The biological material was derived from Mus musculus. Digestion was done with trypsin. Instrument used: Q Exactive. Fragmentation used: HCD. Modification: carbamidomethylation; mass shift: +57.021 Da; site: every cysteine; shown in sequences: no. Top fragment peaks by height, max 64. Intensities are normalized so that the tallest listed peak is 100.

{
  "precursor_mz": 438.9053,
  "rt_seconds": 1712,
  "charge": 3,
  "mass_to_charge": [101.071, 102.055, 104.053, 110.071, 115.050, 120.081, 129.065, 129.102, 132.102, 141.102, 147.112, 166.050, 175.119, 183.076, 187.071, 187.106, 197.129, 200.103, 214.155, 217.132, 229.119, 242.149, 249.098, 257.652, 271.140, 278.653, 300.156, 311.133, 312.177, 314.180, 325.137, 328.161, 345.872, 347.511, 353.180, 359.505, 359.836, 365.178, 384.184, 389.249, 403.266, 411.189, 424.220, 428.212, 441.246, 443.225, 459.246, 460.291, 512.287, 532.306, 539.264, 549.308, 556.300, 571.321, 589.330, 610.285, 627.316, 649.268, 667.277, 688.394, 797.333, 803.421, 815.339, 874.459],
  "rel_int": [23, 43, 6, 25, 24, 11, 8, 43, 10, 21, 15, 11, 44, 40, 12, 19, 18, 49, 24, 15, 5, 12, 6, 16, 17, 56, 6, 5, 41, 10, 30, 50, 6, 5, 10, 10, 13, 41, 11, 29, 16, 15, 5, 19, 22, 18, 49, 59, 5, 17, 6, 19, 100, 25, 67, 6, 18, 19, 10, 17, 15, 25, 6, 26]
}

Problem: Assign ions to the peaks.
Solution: 147.112 y1 +K | 389.249 y2 +K(gg) | 460.291 y3 +A | 589.330 y4 +E | 688.394 y5 +V | 803.421 y6 +D | 874.459 y7 +A | 200.103 b2 +AQ | 328.161 b3 +Q | 441.246 b4 +L | 512.287 b5 +A | 627.316 b6 +D | 129.102 y1-H2O | 571.321 y4-H2O | 549.308 y9-H2O(2+) | 183.076 b2-NH3 | 311.133 b3-NH3 | 424.220 b4-NH3 | 610.285 b6-NH3 | 300.156 int(LAD) | 428.212 int(QLAD) | 443.225 int(EAK(gg)) | 101.071 immonium Q | 102.055 immonium E

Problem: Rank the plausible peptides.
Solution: AQQLADVEAK(gg)K
Chance of being right: 0.99